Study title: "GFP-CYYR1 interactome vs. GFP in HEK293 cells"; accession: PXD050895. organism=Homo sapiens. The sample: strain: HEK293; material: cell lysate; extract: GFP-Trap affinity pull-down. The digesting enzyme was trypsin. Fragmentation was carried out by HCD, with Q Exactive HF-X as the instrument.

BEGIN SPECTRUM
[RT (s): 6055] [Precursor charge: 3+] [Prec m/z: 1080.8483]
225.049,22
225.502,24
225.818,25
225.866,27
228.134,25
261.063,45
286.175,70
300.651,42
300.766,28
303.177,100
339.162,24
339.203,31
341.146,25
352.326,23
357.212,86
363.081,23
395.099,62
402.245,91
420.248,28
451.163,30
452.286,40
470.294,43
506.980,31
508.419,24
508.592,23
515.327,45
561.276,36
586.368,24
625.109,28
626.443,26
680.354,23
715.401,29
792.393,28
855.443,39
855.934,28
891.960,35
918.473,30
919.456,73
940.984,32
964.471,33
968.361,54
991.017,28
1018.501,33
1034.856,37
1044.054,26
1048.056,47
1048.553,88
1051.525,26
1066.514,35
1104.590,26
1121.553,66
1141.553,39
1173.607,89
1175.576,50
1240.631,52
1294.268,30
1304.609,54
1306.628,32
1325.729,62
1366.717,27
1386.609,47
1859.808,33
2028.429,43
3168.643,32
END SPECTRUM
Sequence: TLAALPDQDSFYDVTDALEQQGM(ox)EALVQR (90%)
Molecular formula: C139H218N36O51S; Share of listed intensity explained: 31%; Organism: Homo sapiens
Ion assignments: b3 286.175, y2 303.177, b4-H2O 339.203, internal-PDQ 341.146, b4 357.212, y3 402.245, b5-H2O 452.286, b5 470.294, y4 515.327, y5 586.368, y6 715.401, y8 919.456, b11-H2O 1141.553, y10 1175.576, y11 1304.609